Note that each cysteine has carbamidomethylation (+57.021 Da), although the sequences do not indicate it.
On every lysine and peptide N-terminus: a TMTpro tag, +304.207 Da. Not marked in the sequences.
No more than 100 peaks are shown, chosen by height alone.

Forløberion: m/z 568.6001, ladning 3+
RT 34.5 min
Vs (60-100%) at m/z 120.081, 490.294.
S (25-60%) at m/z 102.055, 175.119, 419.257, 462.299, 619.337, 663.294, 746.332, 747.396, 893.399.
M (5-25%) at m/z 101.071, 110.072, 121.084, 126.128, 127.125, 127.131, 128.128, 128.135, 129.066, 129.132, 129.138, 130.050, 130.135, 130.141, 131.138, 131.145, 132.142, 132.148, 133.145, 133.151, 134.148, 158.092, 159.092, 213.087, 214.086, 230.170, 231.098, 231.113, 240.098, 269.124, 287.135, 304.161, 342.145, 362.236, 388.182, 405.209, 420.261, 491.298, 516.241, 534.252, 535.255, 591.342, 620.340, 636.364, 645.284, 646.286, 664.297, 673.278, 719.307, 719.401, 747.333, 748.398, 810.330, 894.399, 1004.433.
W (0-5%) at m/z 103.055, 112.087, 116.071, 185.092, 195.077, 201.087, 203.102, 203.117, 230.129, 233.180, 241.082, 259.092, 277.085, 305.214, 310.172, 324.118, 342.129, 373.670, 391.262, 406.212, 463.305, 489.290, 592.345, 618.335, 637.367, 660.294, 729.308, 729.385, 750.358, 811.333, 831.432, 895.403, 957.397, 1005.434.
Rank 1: GGAEQFM[Oxidation]EETER [firm]
Elemental formula: C64[13C]7H111N17[15N]2O27S
Calculated monoisotopic mass: 1702.7793 Da
Precursor mass error: -0.5 ppm
Share of listed intensity explained: 87%
Protein: T-complex protein 1 subunit eta (CCT7, Q99832)
Position in protein: 376-387
Peaks accounted for:
| m/z | ion |
|---|---|
| 101.071 | imm(Q) |
| 102.055 | imm(E) |
| 112.087 | imm(R-NH3) |
| 120.081 | imm(F) |
| 121.084 | imm(F) 13C |
| 126.128 | reporter ion |
| 127.125 | reporter ion |
| 127.131 | reporter ion |
| 128.128 | reporter ion |
| 128.135 | reporter ion |
| 129.066 | internal-GA |
| 129.132 | reporter ion |
| 129.138 | reporter ion |
| 130.135 | reporter ion |
| 130.141 | reporter ion |
| 131.138 | reporter ion |
| 131.145 | reporter ion |
| 132.142 | reporter ion |
| 132.148 | reporter ion |
| 133.145 | reporter ion |
| 133.151 | reporter ion |
| 134.148 | reporter ion |
| 158.092 | y1-NH3 |
| 175.119 | y1 |
| 201.087 | internal-AE |
| 203.102 | internal-ET-CO |
| 213.087 | internal-ET-H2O |
| 231.098 | internal-ET |
| 241.082 | internal-EE-H2O |
| 259.092 | internal-EE |
| 277.085 | internal-M[Oxidation]E |
| 287.135 | y2-NH3 |
| 304.161 | y2 |
| 305.214 | whole tag |
| 362.236 | b1 |
| 388.182 | y3-NH3 |
| 391.262 | a2 |
| 405.209 | y3 |
| 406.212 | y3 13C |
| 419.257 | b2 |
| 420.261 | b2 13C |
| 462.299 | a3 |
| 463.305 | a3 13C |
| 490.294 | b3 |
| 491.298 | b3 13C |
| 516.241 | y4-H2O |
| 534.252 | y4 |
| 535.255 | y4 13C |
| 591.342 | a4 |
| 592.345 | a4 13C |
| 619.337 | b4 |
| 620.340 | b4 13C |
| 645.284 | y5-H2O |
| 646.286 | y5-H2O 13C |
| 663.294 | y5 |
| 664.297 | y5 13C |
| 719.401 | a5 |
| 729.385 | b5-H2O |
| 746.332 | y6-CH4SO |
| 747.333 | y6-CH4SO 13C |
| 747.396 | b5 |
| 748.398 | b5 13C |
| 810.330 | y6 |
| 811.333 | y6 13C |
| 893.399 | y7-CH4SO |
| 894.399 | y7-CH4SO 13C |
| 895.403 | y7-CH4SO 13C2 |
| 957.397 | y7 |

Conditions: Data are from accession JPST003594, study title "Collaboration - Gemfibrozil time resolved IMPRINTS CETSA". The sample derives from Homo sapiens. Proteins were proteolysed with trypsin. Mass spectrometer: Q Exactive. Fragmentation method: HCD.